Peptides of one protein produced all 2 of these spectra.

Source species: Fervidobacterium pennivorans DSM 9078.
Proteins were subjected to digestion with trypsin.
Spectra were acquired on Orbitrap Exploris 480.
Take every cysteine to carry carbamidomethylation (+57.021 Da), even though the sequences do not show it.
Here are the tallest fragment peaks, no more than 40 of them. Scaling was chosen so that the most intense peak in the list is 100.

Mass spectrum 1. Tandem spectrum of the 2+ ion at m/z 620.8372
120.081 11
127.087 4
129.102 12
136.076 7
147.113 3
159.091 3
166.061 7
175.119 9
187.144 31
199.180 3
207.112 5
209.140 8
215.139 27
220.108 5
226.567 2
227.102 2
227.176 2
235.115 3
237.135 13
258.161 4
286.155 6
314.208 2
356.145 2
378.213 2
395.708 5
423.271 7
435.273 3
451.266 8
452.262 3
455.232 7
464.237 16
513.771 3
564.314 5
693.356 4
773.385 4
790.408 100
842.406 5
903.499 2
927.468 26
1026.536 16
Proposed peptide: TIVHPEEFLR (confidence 99%)
Annotated peaks:
imm F: 120.08
y1: 175.12
a2: 187.14
int VH-CO: 209.14
b2: 215.14
int PE: 227.10
int VH: 237.14
b3: 314.21
int PEE: 356.15
y6^2: 395.71
a4: 423.27
y3: 435.27
b4: 451.27
y7-H2O^2: 455.23
y7^2: 464.24
y8^2: 513.77
y4: 564.31
y5: 693.36
y6-NH3: 773.39
y6: 790.41
y7: 927.47
y8: 1026.54

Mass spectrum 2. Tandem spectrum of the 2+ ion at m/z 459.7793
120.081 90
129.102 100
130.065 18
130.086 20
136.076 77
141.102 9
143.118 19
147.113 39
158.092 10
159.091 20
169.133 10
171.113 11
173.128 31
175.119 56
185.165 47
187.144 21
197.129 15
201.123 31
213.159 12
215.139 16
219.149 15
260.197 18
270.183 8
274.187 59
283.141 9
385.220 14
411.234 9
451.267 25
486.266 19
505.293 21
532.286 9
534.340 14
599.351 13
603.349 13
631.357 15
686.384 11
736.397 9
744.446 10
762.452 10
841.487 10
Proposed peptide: RLDFVLR (confidence 95%)
Annotated peaks:
imm F: 120.08
y1-NH3: 158.09
y1: 175.12
b3: 385.22
precursor-NH3^2: 451.27
b4: 532.29
y4: 534.34
b5: 631.36
b6: 744.45
y6: 762.45

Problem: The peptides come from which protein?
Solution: HD superfamily phosphohydrolase (Ferpe_1463, H9UDD9).

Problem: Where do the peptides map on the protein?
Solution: RLDFVLR (194-200), TIVHPEEFLR (425-434).

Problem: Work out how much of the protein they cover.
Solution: The peptides include 17 of the 498 residues of the protein (3%).